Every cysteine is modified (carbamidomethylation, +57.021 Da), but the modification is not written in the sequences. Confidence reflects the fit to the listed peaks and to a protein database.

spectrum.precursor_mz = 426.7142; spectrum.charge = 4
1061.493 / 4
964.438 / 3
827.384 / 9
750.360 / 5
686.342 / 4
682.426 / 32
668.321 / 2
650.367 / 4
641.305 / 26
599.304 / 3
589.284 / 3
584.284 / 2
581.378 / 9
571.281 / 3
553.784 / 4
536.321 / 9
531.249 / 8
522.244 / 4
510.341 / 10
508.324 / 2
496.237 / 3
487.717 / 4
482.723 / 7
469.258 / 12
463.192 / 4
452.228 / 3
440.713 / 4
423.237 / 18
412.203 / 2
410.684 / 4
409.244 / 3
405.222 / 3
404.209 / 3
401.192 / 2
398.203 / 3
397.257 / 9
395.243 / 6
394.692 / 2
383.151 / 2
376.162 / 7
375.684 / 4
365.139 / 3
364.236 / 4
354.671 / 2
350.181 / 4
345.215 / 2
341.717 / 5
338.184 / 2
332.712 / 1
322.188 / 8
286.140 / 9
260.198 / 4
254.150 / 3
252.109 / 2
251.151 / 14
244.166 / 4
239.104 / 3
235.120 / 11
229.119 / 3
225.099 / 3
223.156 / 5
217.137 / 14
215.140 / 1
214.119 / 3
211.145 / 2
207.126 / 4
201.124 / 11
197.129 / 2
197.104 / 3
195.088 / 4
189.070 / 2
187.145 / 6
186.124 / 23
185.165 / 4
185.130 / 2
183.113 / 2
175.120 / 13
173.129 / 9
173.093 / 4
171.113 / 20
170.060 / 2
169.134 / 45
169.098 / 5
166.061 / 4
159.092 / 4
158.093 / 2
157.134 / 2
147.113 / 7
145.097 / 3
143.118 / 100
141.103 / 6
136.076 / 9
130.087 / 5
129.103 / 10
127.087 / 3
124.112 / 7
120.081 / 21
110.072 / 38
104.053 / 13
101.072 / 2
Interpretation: LMGLDLPHGGHLSHGY - moderate, 80% / something else - very low, 20%
Precursor neutral mass: 1702.828 Da
Fragment matches: imm(H) 110.072 | a2 217.137 | imm(M) 104.053 | imm(Y) 136.076 | y8 827.384 | y10^2+ 531.249 | y3 376.162 | y9^2+ 482.723 | y10-H2O^2+ 522.244 | y4 463.192 | y10 1061.493 | y9 964.438 | y2 239.104

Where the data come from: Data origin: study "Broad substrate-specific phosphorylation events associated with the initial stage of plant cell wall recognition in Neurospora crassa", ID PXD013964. The biological material was derived from Neurospora crassa. Sample conditions: strain: FGSC 2489; genotype: wild type; medium: Vogel's salts, pre-grown on 2% sucrose; treatment: cellobiose; dose: 0.5%; time: 2 minute. Digest: trypsin. The experiment used Q Exactive as its mass spectrometer.